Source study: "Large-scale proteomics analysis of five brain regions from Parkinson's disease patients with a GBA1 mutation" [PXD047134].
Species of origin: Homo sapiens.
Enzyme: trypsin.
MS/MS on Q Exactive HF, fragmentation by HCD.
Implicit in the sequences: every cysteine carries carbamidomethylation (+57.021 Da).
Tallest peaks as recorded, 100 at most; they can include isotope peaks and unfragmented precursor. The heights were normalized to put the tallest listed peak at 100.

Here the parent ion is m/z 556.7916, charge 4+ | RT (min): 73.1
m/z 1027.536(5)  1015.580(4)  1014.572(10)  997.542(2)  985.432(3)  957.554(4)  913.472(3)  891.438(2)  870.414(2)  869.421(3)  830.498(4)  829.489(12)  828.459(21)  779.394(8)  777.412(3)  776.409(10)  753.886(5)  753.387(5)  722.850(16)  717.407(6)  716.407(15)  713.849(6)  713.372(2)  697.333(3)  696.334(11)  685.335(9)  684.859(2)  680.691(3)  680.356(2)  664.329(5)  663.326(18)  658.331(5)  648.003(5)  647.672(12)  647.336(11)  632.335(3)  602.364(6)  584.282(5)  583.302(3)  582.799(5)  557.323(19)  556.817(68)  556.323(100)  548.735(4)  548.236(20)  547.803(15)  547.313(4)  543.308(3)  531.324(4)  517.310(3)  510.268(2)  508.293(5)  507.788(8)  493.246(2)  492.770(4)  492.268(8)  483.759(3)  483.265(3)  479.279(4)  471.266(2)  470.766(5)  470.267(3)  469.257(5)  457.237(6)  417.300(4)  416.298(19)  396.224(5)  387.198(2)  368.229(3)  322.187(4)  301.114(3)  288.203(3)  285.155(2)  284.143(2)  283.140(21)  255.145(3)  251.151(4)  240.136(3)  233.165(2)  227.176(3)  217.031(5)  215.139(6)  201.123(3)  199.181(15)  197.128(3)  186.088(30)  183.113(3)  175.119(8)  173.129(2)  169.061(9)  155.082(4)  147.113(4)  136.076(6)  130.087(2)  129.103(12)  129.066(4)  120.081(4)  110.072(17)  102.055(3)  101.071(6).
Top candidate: GQVPSHLHGSTPIHLGATAGMR
Confidence: very strong, 99%
Mods: none | Calculated monoisotopic mass: 2223.1331 Da | Precursor error: +1.9 ppm | Intensity explained: 21% | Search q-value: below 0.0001 | From protein: Ectonucleoside triphosphate diphosphohydrolase 3 (ENTPD3, O75355) | Location: 122-143 | Taxon: Homo sapiens | Measured neutral mass: 2223.137 Da | Order taken from the database: G1-Q2, P4-L7, S10-H14, G16-M21
Peak identities:
mz,ion
186.088,b2
663.326,y7
110.072,imm H
647.672,y19^3 isotope
647.336,y19^3
776.409,y8
169.061,b2-NH3
175.119,y1
101.071,imm Q
457.237,b9^2
753.387,y15^2
648.003,y19^3 2nd isotope
753.886,y15^2 isotope
664.329,y7 isotope
777.412,y8 isotope
913.472,b9
680.691,y20^3 isotope
680.356,y20^3
285.155,b3
684.859,y14^2